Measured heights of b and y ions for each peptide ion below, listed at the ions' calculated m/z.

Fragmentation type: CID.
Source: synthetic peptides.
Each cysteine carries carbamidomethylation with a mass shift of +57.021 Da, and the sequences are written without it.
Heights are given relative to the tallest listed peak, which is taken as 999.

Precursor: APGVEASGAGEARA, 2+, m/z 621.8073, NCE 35
169.097 1 b2
226.119 91 b3
246.156 33 y2
316.162 12 y7^2
317.193 230 y3
325.187 192 b4
395.196 8 y9^2
446.236 34 y4
454.230 181 b5
503.257 163 y5
509.252 64 y11^2
525.267 123 b6
537.762 41 y12^2
574.294 147 y6
577.283 999 b13^2
586.289 674 y13^2
612.299 428 b7
631.316 273 y7
669.320 41 b8
718.348 450 y8
740.357 91 b9
789.385 469 y9
797.379 16 b10
918.428 783 y10
926.421 117 b11
997.458 17 b12
1017.496 48 y11
1074.517 157 y12
1171.570 8 y13

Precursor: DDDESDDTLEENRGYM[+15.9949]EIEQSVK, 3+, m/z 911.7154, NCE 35
333.213 11 y3
346.088 42 b3
352.203 3 y6^2
416.724 7 y7^2
461.272 19 y4
475.131 58 b4
490.242 12 y8^2
562.163 30 b5
590.314 66 y5
600.284 13 y10^2
677.190 28 b6
678.335 55 y11^2
703.398 28 y6
735.356 126 y12^2
767.792 39 b13^2
792.217 36 b7
796.303 26 b14^2
799.878 241 y13^2
832.441 68 y7
864.399 365 y14^2
877.835 34 b15^2
920.941 82 y15^2
951.353 20 b16^2
971.465 200 y16^2
979.477 59 y8
1006.348 69 b9
1015.874 28 b17^2
1028.978 186 y17^2
1072.416 40 b18^2
1086.492 431 y18^2
1130.008 999 y19^2
1135.391 53 b10
1136.937 14 b19^2
1142.540 18 y9
1194.529 257 y20^2
1199.561 39 y10
1200.966 38 b20^2
1244.482 33 b21^2
1252.042 311 y21^2
1264.434 23 b11
1294.017 15 b22^2
1309.556 4 y22^2
1355.662 2 y11
1378.476 8 b12
1469.705 2 y12
1534.578 5 b13
1591.599 2 b14
1598.748 1 y13
1754.662 3 b15
1941.922 1 y16

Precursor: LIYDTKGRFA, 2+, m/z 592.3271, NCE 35
227.175 85 b2
237.123 12 y2
289.674 18 y5^2
340.198 141 y6^2
390.239 22 b3
393.224 23 y3
396.219 1 b7^2
397.711 51 y7^2
450.246 293 y4
474.269 95 b8^2
479.243 999 y8^2
505.266 61 b4
535.785 127 y9^2
547.803 107 b9^2
578.341 135 y5
606.313 37 b5
679.389 305 y6
734.408 17 b6
791.430 11 b7
794.416 222 y7
947.531 22 b8
957.479 453 y8
1070.563 8 y9
1094.599 2 b9